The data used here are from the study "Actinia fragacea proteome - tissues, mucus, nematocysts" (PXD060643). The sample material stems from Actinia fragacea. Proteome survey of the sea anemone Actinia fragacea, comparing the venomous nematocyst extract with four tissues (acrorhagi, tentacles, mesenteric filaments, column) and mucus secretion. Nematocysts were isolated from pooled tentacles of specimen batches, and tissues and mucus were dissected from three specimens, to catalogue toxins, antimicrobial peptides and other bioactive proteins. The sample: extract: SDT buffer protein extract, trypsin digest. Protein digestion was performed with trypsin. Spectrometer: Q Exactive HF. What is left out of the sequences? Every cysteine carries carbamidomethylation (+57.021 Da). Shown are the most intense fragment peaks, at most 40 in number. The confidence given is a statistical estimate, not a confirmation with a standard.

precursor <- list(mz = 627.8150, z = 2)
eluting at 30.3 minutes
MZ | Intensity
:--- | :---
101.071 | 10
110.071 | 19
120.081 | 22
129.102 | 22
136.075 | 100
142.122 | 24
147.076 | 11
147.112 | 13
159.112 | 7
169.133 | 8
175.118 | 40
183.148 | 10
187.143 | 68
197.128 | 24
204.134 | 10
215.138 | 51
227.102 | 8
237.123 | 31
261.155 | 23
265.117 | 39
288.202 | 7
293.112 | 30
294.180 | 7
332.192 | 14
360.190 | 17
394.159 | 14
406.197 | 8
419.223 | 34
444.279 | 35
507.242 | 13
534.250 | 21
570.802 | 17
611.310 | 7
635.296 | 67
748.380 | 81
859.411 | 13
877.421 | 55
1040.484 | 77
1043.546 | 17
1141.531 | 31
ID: ITYELTDSAGGK (very strong)
Mods: none
Elemental formula: C54H87N13O21
Mass error: +1.2 ppm
Explained intensity: 77%
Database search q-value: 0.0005
Observed mass: 1253.615 Da
Identified fragments: y1+ = 147.112, y2+ = 204.134, y3+ = 261.155, y4+ = 332.192, y5+ = 419.223, y6+ = 534.250, y7+ = 635.296, y8+ = 748.380, y9+ = 877.421, y10+ = 1040.484, y11+ = 1141.531, b2+ = 215.138, b4+ = 507.242, y1-H2O+ = 129.102, y9-H2O+ = 859.411, b2-H2O+ = 197.128, b3-H2O+ = 360.190, a2+ = 187.143, int. TY-CO = 237.123, int. TY = 265.117, int. YE = 293.112, int. TYE = 394.159, int. YEL = 406.197, imm Y = 136.075